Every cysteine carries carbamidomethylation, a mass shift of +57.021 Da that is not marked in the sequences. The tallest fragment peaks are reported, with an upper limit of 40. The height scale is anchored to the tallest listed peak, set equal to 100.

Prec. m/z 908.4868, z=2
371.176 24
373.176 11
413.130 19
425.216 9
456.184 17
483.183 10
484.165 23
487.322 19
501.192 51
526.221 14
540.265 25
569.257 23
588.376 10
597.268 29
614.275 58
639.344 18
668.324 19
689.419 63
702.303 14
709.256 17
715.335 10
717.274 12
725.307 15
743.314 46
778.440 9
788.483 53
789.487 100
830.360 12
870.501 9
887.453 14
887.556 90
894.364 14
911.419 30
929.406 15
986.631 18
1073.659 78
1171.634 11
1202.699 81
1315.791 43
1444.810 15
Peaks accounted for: 487.32 -> y5 | 588.38 -> y6 | 689.42 -> y7 | 788.48 -> y8 | 887.56 -> y9 | 986.63 -> y10 | 1073.66 -> y11 | 1202.70 -> y12 | 1315.79 -> y13 | 1444.81 -> y14 | 501.19 -> b5 | 614.28 -> b6 | 743.31 -> b7 | 830.36 -> b8 | 929.41 -> b9 | 778.44 -> y15-NH3++ | 483.18 -> b5-H2O | 484.17 -> b5-NH3 | 725.31 -> b7-H2O | 911.42 -> b9-H2O
Best candidate: GDAQELESVVVTTALGVK
Est. probability: 0.99
Error: -1.9 ppm; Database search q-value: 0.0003; Cleavage: one end was not made by the enzyme; Order taken from the database: G1-Q4, A14-K18

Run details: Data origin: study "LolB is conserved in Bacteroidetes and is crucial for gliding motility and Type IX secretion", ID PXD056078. Origin (species): Flavobacterium johnsoniae. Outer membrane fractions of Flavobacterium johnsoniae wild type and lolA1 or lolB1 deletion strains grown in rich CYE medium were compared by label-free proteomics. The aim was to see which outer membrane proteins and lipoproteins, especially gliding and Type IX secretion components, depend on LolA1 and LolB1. Digestion of the proteins employed trypsin. Run on timsTOF Pro.